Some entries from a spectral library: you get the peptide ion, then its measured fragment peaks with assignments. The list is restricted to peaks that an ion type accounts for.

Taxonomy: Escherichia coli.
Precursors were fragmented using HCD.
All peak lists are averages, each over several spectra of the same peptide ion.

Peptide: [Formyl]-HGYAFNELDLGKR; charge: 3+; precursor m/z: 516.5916
mz=120.08 int=1.00 <immonium F>
mz=136.08 int=0.19 <immonium Y>
mz=158.09 int=0.04 <y1-NH3>
mz=166.06 int=0.04 <b1>
mz=175.12 int=0.26 <y1>
mz=186.12 int=0.03 <internal-GK>
mz=195.09 int=0.04 <a2>
mz=201.12 int=0.07 <internal-LD-CO>
mz=223.08 int=0.06 <b2>
mz=229.12 int=0.04 <internal-LD>
mz=358.15 int=0.04 <a3>
mz=360.24 int=0.07 <y3>
mz=386.15 int=0.08 <b3>
mz=439.17 int=0.06 <b4-H2O>
mz=457.18 int=0.18 <b4>
mz=473.32 int=0.16 <y4>
mz=588.35 int=0.17 <y5>
mz=701.43 int=0.06 <y6>
mz=718.29 int=0.05 <b6>
Posterior probability: 99%

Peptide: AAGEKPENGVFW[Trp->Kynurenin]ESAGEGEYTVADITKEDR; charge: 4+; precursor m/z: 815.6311
mz=115.09 int=0.15 <a2>
mz=120.08 int=1.00 <immonium F>
mz=136.08 int=0.25 <immonium Y>
mz=143.08 int=0.16 <b2>
mz=175.12 int=0.27 <y1>
mz=187.14 int=0.11 <internal-IT-CO>
mz=215.14 int=0.28 <internal-IT>
mz=290.14 int=0.10 <y2>
mz=320.12 int=0.15 <internal-W[Trp->Kynurenin]E>
mz=338.15 int=0.43 <internal-FW[Trp->Kynurenin]>
mz=419.19 int=0.12 <y3>
mz=648.33 int=0.22 <y5>
mz=748.86 int=0.45 <y13^2>
mz=761.41 int=0.20 <y6>
mz=797.39 int=0.14 <b8>
mz=804.38 int=0.12 <y14-H2O^2>
mz=811.39 int=0.11 <parent-NH3^4>
mz=813.38 int=0.15 <y14^2>
mz=841.90 int=0.74 <y15^2>
mz=854.40 int=0.51 <b9>
mz=876.44 int=0.18 <y7>
mz=877.42 int=0.64 <y16^2>
mz=911.93 int=0.12 <y17-H2O^2>
mz=920.93 int=0.99 <y17^2>
mz=936.45 int=0.21 <b10-NH3>
mz=947.48 int=0.51 <y8>
mz=953.47 int=0.84 <b10>
mz=976.45 int=0.18 <y18-H2O^2>
mz=985.46 int=0.50 <y18^2>
mz=1046.53 int=0.22 <y9>
mz=1071.98 int=0.19 <y19-NH3^2>
mz=1080.48 int=0.20 <y19^2>
mz=1100.55 int=0.29 <b11>
mz=1147.59 int=0.33 <y10>
mz=1148.58 int=0.18 <y10+i>
mz=1154.02 int=0.21 <y20^2>
mz=1310.62 int=0.23 <y11>
mz=1496.69 int=0.11 <y13>
Posterior probability: 99%